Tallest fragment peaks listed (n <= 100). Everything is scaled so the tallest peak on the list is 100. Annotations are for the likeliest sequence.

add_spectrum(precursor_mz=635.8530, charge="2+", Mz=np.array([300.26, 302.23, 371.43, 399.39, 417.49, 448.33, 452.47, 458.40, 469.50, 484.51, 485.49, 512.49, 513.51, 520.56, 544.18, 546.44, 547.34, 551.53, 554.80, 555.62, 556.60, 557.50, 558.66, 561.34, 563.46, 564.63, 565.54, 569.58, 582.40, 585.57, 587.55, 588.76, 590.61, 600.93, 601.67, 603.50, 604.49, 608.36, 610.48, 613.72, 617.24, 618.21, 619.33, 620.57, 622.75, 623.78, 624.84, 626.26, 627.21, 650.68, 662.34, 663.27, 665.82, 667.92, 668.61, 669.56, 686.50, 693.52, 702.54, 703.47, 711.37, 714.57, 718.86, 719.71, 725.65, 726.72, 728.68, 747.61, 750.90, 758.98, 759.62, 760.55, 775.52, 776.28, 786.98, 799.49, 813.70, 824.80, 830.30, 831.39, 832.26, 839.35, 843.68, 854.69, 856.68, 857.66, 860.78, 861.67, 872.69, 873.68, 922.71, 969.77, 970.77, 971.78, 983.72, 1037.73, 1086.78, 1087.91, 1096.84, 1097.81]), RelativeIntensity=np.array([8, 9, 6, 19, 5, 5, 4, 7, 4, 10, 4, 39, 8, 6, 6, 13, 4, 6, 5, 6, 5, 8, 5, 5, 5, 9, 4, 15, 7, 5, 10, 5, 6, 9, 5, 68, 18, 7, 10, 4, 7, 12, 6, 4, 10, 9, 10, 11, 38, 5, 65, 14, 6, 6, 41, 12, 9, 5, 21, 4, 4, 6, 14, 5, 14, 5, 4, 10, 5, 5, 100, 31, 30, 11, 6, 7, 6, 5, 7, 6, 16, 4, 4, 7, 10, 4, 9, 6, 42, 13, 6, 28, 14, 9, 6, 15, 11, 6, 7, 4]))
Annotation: b3 at 300.26, b4 at 399.39, y3 at 417.49, a5 at 484.51, b5 at 512.49, b5 isotope at 513.51, y4 at 546.44, y4 isotope at 547.34, b6-H2O at 551.53, b6 at 569.58, y5-H2O at 585.57, y5 at 603.50, y5 isotope at 604.49, parent-H2O++ at 627.21, b7 at 668.61, b7 isotope at 669.56, y6 at 702.54, y6 isotope at 703.47, b8 at 725.65, b8 isotope at 726.72, y7 at 759.62, y7 isotope at 760.55, y8 at 872.69, y8 isotope at 873.68, y9 at 971.78, b10 at 983.72, y10 at 1086.78, y10 isotope at 1087.91, b11 at 1096.84, b11 isotope at 1097.81
What it could be:
* ALDVLGVGEELR, very high
Modified residues: none; Formula: C55H95N15O19; Calculated monoisotopic mass: 1269.6929 Da; Bond coverage: 10 of 11; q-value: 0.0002; Neutral mass: 1269.691 Da; Residues the ladder does not order: A1-L2

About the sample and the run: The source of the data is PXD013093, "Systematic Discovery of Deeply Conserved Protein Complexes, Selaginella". Organism: Selaginella moellendorffii. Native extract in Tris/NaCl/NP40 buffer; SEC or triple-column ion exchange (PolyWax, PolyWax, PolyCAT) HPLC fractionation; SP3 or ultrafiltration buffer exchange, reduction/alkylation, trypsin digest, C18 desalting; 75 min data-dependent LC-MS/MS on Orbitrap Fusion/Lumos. Recorded for this sample: run type: fraction series; material: green tissue; extract: native protein extract, size exclusion chromatography; fraction: SEC fraction 23. Enzyme: trypsin. Spectra were acquired on Orbitrap Fusion Lumos. The fragment scans are low resolution (about ±0.5 m/z).